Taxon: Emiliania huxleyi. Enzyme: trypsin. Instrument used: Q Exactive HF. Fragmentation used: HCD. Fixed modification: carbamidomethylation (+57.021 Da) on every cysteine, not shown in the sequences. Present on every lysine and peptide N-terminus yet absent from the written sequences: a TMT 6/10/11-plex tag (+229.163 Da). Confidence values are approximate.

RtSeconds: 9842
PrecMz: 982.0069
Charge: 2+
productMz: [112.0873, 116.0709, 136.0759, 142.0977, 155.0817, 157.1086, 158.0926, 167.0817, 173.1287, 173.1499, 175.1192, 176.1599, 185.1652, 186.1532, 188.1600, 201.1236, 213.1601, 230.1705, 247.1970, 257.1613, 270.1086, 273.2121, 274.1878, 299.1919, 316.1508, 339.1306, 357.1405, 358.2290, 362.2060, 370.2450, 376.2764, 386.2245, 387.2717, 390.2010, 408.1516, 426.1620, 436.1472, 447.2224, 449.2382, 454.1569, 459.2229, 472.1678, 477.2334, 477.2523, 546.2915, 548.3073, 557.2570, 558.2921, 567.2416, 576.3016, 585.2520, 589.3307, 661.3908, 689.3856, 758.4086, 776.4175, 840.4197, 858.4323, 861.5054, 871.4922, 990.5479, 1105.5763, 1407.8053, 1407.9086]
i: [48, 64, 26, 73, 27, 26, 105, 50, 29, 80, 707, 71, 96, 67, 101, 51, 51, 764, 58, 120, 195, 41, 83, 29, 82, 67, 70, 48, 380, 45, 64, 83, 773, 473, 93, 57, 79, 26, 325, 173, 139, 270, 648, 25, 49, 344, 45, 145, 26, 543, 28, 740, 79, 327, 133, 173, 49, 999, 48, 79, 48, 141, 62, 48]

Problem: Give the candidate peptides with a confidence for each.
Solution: CSVLSITDPGDSDIVR
Estimated confidence: 99%

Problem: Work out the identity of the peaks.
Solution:
y1	175.1192
y2	274.1878
y3	387.2717
y5	589.3307
y8	858.4323
b1	390.2010
b2	477.2334
b3	576.3016
b4	689.3856
b5	776.4175
b7	990.5479
b8	1105.5763
y1-H2O	157.1086
y1-NH3	158.0926
y2-NH3	257.1613
y3-NH3	370.2450
y8-H2O	840.4197
b2-H2O	459.2229
b3-H2O	558.2921
b5-H2O	758.4086
b6-H2O	871.4922
a1	362.2060
a2	449.2382
a3	548.3073
a4	661.3908
internal-PG	155.0817
internal-LS-CO	173.1287
internal-VL-CO	185.1652
internal-LS	201.1236
internal-VL	213.1601
internal-DPG	270.1086
internal-SDI	316.1508
internal-PGDS	357.1405
internal-PGDSD	472.1678
internal-PGDSDI	585.2520
Imm-R-NH3	112.0873
cleaved tag	230.1705

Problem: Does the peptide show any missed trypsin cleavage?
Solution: Missed cleavages: none.